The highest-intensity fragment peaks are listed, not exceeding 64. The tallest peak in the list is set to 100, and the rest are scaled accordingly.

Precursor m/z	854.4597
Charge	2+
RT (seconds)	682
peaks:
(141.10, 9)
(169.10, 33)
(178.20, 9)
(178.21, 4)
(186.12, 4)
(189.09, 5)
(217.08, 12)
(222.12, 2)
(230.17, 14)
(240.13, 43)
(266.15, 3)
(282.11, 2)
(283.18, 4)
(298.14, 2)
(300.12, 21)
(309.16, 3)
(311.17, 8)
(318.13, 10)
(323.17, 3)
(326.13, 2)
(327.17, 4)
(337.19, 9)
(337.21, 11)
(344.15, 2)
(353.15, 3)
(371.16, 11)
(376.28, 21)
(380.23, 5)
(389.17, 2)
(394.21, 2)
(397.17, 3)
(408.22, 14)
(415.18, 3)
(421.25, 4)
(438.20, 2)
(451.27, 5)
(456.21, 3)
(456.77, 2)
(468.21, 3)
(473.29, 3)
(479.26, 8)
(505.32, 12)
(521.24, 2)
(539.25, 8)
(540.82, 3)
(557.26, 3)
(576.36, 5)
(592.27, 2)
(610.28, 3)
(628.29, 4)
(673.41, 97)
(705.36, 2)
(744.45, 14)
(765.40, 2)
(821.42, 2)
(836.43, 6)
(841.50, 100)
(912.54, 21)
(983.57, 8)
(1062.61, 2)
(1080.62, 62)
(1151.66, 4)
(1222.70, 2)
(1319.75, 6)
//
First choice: SETAPAAPAAPAPAEK[TMT6plex]
Confidence in the match: 99%
Modified residues: a TMT 6/10/11-plex tag on K16
Monoisotopic mass: 1706.9042 Da
Backbone bonds with an ion: 14 of 15
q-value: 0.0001
Measured neutral mass: 1706.905 Da
Fragment assignments: {"841.50": "y6", "673.41": "y4", "1080.62": "y9", "240.13": "int(APA)", "169.10": "int(AP)", "912.54": "y7", "300.12": "b3-H2O", "376.28": "y1", "230.17": "cleaved tag", "744.45": "y5", "408.22": "int(PAAPA)", "505.32": "y2", "217.08": "b2", "371.16": "b4-H2O", "318.13": "b3", "141.10": "int(AP-CO)", "337.19": "int(PAAP)", "539.25": "b6-H2O", "311.17": "int(APAA)", "983.57": "y8", "479.26": "int(PAAPAA)", "1319.75": "y12", "576.36": "y3", "189.09": "a2", "1151.66": "y10", "628.29": "b7", "540.82": "y9++", "610.28": "b7-H2O", "266.15": "int(PAP)", "557.26": "b6", "468.21": "b5-H2O", "1062.61": "y9-H2O", "1222.70": "y11", "389.17": "b4", "298.14": "int(PAE)"}

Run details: The sample is from Mus musculus. Experimental condition: run type: fraction series; material: liver; genotype: Hlcs floxed; time: 24 h fasted; tmt mix: eGFP-injected control and iCre-injected Hlcs liver knockout; fraction: 1. The protease used was trypsin. Spectra were acquired by HCD fragmentation; the instrument was Orbitrap Fusion Lumos.